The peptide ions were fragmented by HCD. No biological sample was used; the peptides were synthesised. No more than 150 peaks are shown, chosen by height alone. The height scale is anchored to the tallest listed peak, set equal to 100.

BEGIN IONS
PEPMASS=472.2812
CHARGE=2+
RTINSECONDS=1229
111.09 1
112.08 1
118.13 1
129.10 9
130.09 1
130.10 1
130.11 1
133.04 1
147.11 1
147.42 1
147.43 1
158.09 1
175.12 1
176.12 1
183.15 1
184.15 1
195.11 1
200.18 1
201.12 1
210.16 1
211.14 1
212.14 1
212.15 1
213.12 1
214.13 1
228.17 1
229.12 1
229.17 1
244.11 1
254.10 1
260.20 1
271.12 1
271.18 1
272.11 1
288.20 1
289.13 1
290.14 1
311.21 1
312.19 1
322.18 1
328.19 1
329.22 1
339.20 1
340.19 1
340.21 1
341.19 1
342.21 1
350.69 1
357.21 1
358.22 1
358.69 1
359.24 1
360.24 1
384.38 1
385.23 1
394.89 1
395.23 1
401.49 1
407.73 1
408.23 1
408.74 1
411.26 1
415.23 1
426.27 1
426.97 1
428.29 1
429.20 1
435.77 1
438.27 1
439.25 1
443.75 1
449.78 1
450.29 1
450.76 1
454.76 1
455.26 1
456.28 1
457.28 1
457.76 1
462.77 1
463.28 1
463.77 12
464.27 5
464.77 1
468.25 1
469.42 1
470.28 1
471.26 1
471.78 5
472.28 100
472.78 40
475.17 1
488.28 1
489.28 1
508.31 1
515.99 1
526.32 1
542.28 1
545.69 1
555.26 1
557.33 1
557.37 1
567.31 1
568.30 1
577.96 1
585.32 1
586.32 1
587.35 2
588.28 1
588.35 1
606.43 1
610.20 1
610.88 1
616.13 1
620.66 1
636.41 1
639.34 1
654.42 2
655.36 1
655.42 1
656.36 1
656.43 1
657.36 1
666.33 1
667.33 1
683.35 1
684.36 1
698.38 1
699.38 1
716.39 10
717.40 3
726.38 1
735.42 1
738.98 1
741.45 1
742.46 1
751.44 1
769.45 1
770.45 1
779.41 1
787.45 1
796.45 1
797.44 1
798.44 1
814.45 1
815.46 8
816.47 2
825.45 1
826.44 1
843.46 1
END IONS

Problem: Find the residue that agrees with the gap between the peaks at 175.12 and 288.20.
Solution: Gap 113.08: leucine or isoleucine (L/I), residue mass 113.08.

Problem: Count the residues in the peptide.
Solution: Length: 8 residues.

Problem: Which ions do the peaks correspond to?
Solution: 175.12 y1, 288.20 y2, 359.24 y3, 488.28 y4, 587.35 y5, 716.39 y6, 815.46 y7, 408.23 y7++, 228.17 b2, 357.21 b3, 456.28 b4, 585.32 b5, 656.36 b6, 769.45 b7, 385.23 b7++, 158.09 y1-NH3, 271.18 y2-NH3, 342.21 y3-NH3, 470.28 y4-H2O, 698.38 y6-H2O, 210.16 b2-H2O, 211.14 b2-NH3, 339.20 b3-H2O, 340.19 b3-NH3, 438.27 b4-H2O, 439.25 b4-NH3, 567.31 b5-H2O, 568.30 b5-NH3, 639.34 b6-NH3, 751.44 b7-H2O, 200.18 a2, 329.22 a3, 428.29 a4, 557.33 a5, 741.45 a7, 463.28 p-H2O++, 463.77 p-NH3++, 472.28 p++, 201.12 internal VE-CO, 229.12 internal VE, 328.19 internal VEV, 429.20 internal EVEA, 176.12 y1 13C, 212.15 b2-NH3 13C, 229.17 b2 13C, 340.21 b3-H2O 13C, 341.19 b3-NH3 13C, 358.22 b3 13C, 360.24 y3 13C, 408.74 y7++ 13C, 457.28 b4 13C, 464.27 p-NH3++ 13C, 464.77 p-NH3++ 13C2, 472.78 p++ 13C, 489.28 y4 13C, 586.32 b5 13C, 588.35 y5 13C, 657.36 b6 13C, 699.38 y6-H2O 13C, 717.40 y6 13C, 742.46 a7 13C, 770.45 b7 13C, 816.47 y7 13C

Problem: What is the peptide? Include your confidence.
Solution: KVEVEAIR (0.99)

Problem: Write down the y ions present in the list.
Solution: y1, y2, y3, y4, y5, y6 and y7.